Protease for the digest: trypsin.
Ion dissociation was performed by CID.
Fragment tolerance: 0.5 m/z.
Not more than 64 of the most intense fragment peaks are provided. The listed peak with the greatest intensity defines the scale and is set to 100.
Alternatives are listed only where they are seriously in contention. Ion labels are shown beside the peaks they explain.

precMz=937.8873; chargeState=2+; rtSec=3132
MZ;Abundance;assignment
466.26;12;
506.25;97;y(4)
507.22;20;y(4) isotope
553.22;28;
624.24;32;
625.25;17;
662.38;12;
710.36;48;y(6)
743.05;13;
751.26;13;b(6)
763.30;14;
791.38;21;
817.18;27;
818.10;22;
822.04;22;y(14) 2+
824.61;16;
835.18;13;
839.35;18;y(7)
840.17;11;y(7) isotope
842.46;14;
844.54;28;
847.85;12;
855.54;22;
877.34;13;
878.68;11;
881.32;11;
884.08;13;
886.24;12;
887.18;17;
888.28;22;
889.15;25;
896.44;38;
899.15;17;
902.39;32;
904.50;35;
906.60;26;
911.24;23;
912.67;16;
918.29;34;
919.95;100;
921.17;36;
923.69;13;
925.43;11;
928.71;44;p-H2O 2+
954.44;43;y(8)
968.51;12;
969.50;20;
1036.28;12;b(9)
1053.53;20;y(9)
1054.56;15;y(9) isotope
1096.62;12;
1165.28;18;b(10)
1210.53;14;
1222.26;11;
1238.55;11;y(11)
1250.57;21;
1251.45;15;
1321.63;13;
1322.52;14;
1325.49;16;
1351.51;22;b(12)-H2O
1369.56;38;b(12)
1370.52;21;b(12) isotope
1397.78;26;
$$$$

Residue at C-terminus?
That is arginine (R).

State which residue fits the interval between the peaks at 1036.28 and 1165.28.
They sit 129.00 apart, and that matches glutamate (E) (residue mass 129.04).

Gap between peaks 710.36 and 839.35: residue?
Peak-to-peak difference 128.99; matches glutamate (E), residue mass 129.04.

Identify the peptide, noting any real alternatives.
MTC(+57.02)DENAVDEGFPYAR
Probability correct: 99%

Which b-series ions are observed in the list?
b6, b9, b10 and b12.